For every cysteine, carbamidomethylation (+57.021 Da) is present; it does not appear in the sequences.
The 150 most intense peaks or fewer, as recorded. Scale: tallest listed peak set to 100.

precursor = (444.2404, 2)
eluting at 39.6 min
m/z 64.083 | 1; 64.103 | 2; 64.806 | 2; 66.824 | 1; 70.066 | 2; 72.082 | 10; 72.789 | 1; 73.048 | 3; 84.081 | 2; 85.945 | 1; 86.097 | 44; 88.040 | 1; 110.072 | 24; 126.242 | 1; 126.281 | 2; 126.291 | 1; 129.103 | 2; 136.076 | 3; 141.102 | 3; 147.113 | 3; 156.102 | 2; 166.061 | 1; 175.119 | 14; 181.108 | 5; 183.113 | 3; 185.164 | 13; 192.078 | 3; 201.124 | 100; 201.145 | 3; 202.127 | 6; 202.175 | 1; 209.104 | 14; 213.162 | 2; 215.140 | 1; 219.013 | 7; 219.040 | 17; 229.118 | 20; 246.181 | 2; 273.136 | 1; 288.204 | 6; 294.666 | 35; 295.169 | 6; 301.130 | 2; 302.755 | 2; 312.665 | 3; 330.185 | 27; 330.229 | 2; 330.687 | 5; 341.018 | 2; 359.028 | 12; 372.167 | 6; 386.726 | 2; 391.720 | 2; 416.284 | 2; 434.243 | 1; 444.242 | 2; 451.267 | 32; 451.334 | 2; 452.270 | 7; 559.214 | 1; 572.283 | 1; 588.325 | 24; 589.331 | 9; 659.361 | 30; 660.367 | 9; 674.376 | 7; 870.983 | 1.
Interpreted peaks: 175.119 = y1 | 288.204 = y2 | 451.267 = y3 | 588.325 = y4 | 294.666 = y4^2+ | 659.361 = y5 | 330.185 = y5^2+ | 386.726 = y6^2+ | 229.118 = b2 | 434.243 = y3-NH3 | 88.040 = a1 | 201.124 = a2 | 444.242 = precursor^2+ | 181.108 = internal AH-CO | 209.104 = internal AH | 273.136 = internal HY-CO | 301.130 = internal HY | 372.167 = internal AHY | 86.097 = L/I immonium | 110.072 = H immonium | 136.076 = Y immonium | 202.127 = a2 iso1 | 295.169 = y4^2+ iso1 | 330.687 = y5^2+ iso1 | 452.270 = y3 iso1 | 589.331 = y4 iso1 | 660.367 = y5 iso1
Candidate: DIAHYIR, 0.99
Modified residues: none | Elemental formula: C40H62N12O11 | Calculated mass: 886.4661 Da | Bond coverage: 6 of 6 | Protein match: Protein Obscurin (Obsc, A8DYP0) | Location: 3282-3288 | Precursor neutral mass: 886.466 Da | Order not shown by the fragments: none

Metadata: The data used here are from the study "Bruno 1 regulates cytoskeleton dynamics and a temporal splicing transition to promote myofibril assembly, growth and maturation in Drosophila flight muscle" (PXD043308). Sample source (organism): Drosophila melanogaster. Sample conditions: material: flight muscle. Digest: trypsin. Instrument: Q Exactive HF, HCD.